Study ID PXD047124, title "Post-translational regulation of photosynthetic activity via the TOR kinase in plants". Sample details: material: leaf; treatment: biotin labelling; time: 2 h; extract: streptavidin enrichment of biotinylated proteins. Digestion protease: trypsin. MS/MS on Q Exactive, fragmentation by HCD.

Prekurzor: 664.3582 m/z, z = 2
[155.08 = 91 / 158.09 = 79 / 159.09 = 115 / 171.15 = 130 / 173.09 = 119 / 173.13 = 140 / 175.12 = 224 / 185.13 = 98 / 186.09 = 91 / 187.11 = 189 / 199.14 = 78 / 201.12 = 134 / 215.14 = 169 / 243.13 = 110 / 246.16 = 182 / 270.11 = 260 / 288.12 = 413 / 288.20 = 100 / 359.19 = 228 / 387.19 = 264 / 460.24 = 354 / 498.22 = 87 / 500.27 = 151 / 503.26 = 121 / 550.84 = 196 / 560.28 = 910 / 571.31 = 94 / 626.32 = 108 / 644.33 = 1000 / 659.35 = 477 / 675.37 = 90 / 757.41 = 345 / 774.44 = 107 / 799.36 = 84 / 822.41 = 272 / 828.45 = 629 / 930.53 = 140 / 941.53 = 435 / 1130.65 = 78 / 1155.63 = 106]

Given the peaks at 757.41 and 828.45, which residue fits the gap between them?
Taking the difference yields 71.04, in agreement with alanine (A), residue mass 71.04.

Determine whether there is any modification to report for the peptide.
No modification to report.

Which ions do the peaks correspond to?
b2-H2O at 155.08 | b2 at 173.09 | int. LA at 185.13 | b3-H2O at 270.11 | b3 at 288.12 | a4 at 359.19 | b4 at 387.19 | y4 at 460.24 | int. PSPTD at 498.22 | b5 at 500.27 | b6 at 571.31 | y6-H2O at 626.32 | y6 at 644.33 | y7 at 757.41 | y8 at 828.45 | y9 at 941.53 | y11 at 1155.63

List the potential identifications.
ATDVLALPSPTDK [almost certain]